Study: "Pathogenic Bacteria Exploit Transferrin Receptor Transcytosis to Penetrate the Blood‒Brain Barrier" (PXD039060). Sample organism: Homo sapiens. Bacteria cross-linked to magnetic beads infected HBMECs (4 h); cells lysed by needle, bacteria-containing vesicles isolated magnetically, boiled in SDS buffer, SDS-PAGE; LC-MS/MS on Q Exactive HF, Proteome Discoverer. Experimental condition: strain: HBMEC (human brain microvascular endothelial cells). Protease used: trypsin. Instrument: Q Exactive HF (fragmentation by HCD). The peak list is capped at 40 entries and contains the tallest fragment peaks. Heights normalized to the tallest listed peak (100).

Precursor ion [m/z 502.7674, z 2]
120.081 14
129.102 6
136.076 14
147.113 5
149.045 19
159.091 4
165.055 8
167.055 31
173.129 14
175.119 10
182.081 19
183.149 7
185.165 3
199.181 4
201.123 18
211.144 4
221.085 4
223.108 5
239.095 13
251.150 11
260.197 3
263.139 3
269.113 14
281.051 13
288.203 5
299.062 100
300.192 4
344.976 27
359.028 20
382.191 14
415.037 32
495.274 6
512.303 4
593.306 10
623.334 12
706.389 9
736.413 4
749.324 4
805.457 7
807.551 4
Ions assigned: [(182.081, "y1+"), (269.113, "y2+"), (251.150, "b2+"), (382.191, "b3+"), (495.274, "b4+"), (623.334, "b5+"), (736.413, "b6+"), (136.076, "immonium Y")]
Call: LHMLQISY [high]
Mods: none | Error: +4.1 ppm | Share of listed intensity explained: 19% | Backbone bonds with an ion: 6 of 7 | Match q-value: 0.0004 | Neutral mass: 1003.520 Da | Peptide ends: one end was not made by the enzyme | Order not fixed by the main ion series: L1-H2